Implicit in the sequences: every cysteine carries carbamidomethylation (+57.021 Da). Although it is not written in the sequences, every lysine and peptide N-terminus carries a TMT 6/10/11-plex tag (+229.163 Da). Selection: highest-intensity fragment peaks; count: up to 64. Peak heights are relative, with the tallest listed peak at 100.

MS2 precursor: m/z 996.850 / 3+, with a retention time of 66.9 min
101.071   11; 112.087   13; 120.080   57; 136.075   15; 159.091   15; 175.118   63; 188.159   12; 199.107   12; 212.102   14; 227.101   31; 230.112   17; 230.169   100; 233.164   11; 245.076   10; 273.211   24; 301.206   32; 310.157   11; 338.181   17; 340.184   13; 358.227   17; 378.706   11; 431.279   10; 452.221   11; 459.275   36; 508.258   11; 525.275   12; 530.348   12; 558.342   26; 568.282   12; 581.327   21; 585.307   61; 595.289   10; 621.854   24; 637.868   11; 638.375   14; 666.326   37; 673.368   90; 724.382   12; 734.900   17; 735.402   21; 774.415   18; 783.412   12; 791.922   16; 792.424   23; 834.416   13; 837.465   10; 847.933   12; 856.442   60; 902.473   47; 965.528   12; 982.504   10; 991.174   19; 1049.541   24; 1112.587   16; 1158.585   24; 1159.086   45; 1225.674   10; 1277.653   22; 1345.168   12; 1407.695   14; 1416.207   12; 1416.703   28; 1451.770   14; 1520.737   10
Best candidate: AGTVDTQFIDENPELFQLRPAQNR 99%
Chemical formula: C128[13C]4H207N36[15N]O42
Calculated monoisotopic mass: 2987.5304 Da
Intensity explained: 79%
Precursor neutral mass: 2987.528 Da
Peptide ends: one end was not made by the enzyme
Residues whose order the peaks leave open: I9-D10, P13-E14, L15-R19, P20-N23
Peak identities: 101.071 (immonium Q), 112.087 (immonium R-NH3), 120.080 (immonium F), 175.118 (y1), 199.107 (int(PE-CO)), 212.102 (int(NP)), 227.101 (int(PE)), 230.112 (int(TQ)), 230.169 (whole tag), 245.076 (int(DE)), 273.211 (a1), 301.206 (b1), 340.184 (int(PEL)), 358.227 (b2), 431.279 (a3), 459.275 (b3), 530.348 (a4), 558.342 (b4), 568.282 (y5-NH3), 585.307 (y5), 621.854 (y10++), 673.368 (b5), 724.382 (y6-NH3), 734.900 (y12++), 735.402 (y12++ isotope), 774.415 (b6), 783.412 (y13-NH3++), 791.922 (y13++), 792.424 (y13++ isotope), 837.465 (y7-NH3), 847.933 (y14-NH3++), 856.442 (y14++), 902.473 (b7), 965.528 (y8-NH3), 991.174 (p-NH3+++), 1049.541 (b8), 1112.587 (y9-NH3), 1158.585 (y19++), 1159.086 (y19++ isotope), 1225.674 (y10-NH3), 1277.653 (b10), 1451.770 (y12-NH3), 1520.737 (b12)

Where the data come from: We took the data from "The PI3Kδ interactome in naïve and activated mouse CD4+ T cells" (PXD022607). The sample material stems from Mus musculus. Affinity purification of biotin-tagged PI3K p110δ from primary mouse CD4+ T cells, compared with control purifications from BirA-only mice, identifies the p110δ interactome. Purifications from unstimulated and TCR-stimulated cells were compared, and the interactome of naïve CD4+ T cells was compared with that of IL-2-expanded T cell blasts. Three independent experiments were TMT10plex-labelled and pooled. The sample: material: CD4+ T cell blasts; extract: streptavidin affinity purification; mixed: p110δ-AviTag vs control pull-down, unstimulated vs TCR-stimulated. Digest: trypsin. Fragmentation: HCD; instrument: Q Exactive Plus.